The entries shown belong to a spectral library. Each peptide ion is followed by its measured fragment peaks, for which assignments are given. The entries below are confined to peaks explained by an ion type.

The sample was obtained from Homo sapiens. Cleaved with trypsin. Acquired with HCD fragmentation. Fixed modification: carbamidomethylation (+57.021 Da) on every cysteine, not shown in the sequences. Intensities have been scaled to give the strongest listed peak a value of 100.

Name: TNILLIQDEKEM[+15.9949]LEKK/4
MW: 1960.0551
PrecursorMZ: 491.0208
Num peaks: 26
129.102 50 y1-H2O
130.086 18 y1-NH3
147.113 61 y1
199.180 76 internal-IL-CO
216.098 98 b2
227.175 44 internal-IL
275.207 12 y2
329.181 71 b3
425.238 12 b4-NH3
442.265 39 b4
461.254 10 y7²⁺
525.783 16 y8²⁺
551.292 10 y9-CH4SO²⁺
555.350 19 b5
576.315 13 b10-NH3²⁺
583.294 68 y9²⁺
615.319 14 y10-CH4SO²⁺
638.314 63 y10-H2O²⁺
638.809 100 y10-NH3²⁺
647.320 79 y10²⁺
703.865 62 y11²⁺
728.409 13 y12-CH4SO²⁺
751.905 16 y12-NH3²⁺
760.406 33 y12²⁺
779.416 19 b13²⁺
816.944 14 y13²⁺
Conf.: very strong

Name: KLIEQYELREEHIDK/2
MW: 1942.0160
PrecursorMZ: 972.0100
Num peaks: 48
101.107 6 a1
110.071 16 immonium H
129.102 40 y1-H2O
147.112 10 y1
224.175 6 b2-H2O
242.185 7 b2
251.150 8 internal-HI
262.139 25 y2
327.274 6 a3
337.258 9 b3-H2O
355.269 17 b3
375.222 27 y3
466.300 7 b4-H2O
484.311 10 b4
512.281 31 y4
612.370 7 b5
641.323 9 y5
716.375 10 b11²⁺
770.366 7 y6
775.432 6 b6
776.391 12 b12-NH3²⁺
784.904 81 b12²⁺
794.880 9 y12²⁺
841.446 54 b13²⁺
842.914 6 y13-NH3²⁺
851.423 31 y13²⁺
890.452 12 b14-NH3²⁺
898.959 100 b14²⁺
904.473 9 b7
907.964 66 y14²⁺
908.471 85 y14²⁺ 13C
926.465 11 y7
963.007 40 precursor-H2O²⁺
963.505 58 precursor-NH3²⁺
1039.550 19 y8
1168.590 17 y9
1173.657 7 b9
1302.702 11 b10
1331.651 27 y10
1403.745 7 a11
1431.742 32 b11
1441.702 8 y11-H2O
1459.711 20 y11
1568.800 15 b12
1570.743 6 y12-H2O
1588.753 25 y12
1681.875 6 b13
1701.835 13 y13
Conf.: very strong

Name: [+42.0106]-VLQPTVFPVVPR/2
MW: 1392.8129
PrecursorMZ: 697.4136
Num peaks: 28
101.072 21 immonium Q
114.092 31 a1
120.081 31 immonium F
171.113 3 internal-PT-CO
173.129 11 internal-TV-CO
175.120 21 y1
181.097 7 internal-PT-H2O
197.129 8 internal-PV
199.108 10 internal-PT
201.124 9 internal-TV
227.176 63 a2
237.160 9 b2-H2O
242.150 3 internal-LQ
255.145 8 y2-NH3
255.170 26 b2
272.172 13 y2
280.166 16 internal-PTV-H2O
298.176 11 internal-PTV
383.228 7 b3
443.267 3 internal-VFPV
445.244 4 internal-PTVF
567.361 34 y5
714.430 23 y6
813.495 9 y7
914.543 10 y8
1011.600 100 y9
1122.629 8 y10-NH3
1139.650 4 y10
Conf.: very strong